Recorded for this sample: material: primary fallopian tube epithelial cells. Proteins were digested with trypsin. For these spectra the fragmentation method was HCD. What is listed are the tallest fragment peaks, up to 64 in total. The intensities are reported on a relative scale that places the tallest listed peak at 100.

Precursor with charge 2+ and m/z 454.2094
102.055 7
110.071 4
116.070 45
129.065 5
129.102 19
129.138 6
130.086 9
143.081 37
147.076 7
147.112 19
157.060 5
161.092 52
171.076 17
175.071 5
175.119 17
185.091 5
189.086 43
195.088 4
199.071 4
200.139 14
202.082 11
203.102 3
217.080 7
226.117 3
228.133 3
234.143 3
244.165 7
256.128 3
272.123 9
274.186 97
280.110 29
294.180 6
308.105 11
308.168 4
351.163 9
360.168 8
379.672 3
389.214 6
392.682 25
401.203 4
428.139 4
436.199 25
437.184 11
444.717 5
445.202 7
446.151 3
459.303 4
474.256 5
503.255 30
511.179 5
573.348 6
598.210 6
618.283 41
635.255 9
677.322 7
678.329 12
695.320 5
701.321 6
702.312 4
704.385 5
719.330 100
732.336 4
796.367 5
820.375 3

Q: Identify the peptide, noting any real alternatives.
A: STTDNDVR
Chance of being right: 99%

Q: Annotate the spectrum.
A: 161.092: a2, 171.076: b2-H2O, 175.119: y1, 185.091: internal TT-H2O, 189.086: b2, 199.071: internal TD-H2O, 203.102: internal TT, 217.080: internal TD, 272.123: b3-H2O, 274.186: y2, 351.163: y6-H2O²⁺, 360.168: y6²⁺, 389.214: y3, 445.202: precursor-H2O²⁺, 446.151: internal TDND, 503.255: y4, 618.283: y5, 701.321: y6-H2O, 719.330: y6, 820.375: y7

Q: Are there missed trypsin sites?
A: It has none.

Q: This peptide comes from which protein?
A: Ankycorbin (RAI14, Q9P0K7), residues 423 to 430.

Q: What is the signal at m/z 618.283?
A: The peak at m/z 618.283 comes from y5, that is, the last 5 residues (DNDVR), charge 1+.

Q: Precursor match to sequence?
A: Against the calculated m/z of 454.2094, the error is 0.0 ppm.